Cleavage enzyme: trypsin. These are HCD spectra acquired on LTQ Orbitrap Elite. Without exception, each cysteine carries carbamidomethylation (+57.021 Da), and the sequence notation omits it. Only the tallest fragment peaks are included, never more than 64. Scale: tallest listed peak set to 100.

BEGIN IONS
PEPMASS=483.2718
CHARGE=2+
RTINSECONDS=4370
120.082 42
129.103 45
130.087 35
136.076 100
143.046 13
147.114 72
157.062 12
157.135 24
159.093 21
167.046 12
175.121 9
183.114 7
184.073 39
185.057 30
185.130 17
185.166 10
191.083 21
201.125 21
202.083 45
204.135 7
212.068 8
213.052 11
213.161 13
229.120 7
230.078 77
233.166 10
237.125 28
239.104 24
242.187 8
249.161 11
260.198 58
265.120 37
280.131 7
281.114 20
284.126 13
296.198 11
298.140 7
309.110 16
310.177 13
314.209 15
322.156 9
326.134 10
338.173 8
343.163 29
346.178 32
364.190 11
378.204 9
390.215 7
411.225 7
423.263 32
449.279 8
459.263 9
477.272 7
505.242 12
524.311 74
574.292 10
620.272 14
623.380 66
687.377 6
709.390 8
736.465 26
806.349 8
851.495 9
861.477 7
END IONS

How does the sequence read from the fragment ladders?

Precursor m/z = 483.2718, charge = 2+, neutral mass = 964.529 Da.

From a start of water plus a proton (19.018), the y ions read from the C-terminal end:
y1 147.114: +128.096 = K
y2 260.198: +113.084 = L/I
y3 423.263: +163.065 = Y
y4 524.311: +101.048 = T
y5 623.380: +99.069 = V
y6 736.465: +113.085 = L/I
y7 851.495: +115.030 = D
MH+ minus the last y ion: 114.04 = N

b series from the N-terminal end, starting value H+ (1.007):
b2 230.078: +229.071 = perhaps D + N (order unknown)
b3 343.163: +113.085 = L/I

The peptide comes out as NDLVTYLK, calculated mass 964.523 Da. The masses do not tell L from I, so that choice is not read from the ladders.

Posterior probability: 99%
Peak annotations:
136.076 → immonium Y
230.078 → b2
524.311 → y4
147.114 → y1
623.380 → y5
260.198 → y2
129.103 → y1-H2O
202.083 → a2
265.120 → TY internal
130.087 → y1-NH3
346.178 → VTY-H2O internal
423.263 → y3
343.163 → b3
237.125 → TY-CO internal
736.465 → y6
201.125 → VT internal
314.209 → LVT internal
213.161 → LV internal
364.190 → VTY internal
213.052 → b2-NH3
296.198 → LVT-H2O internal
326.134 → b3-NH3
185.166 → LV-CO internal
378.204 → TYL internal
851.495 → y7
242.187 → y2-H2O
212.068 → b2-H2O
229.120 → DL internal
183.114 → VT-H2O internal
477.272 → LVTY internal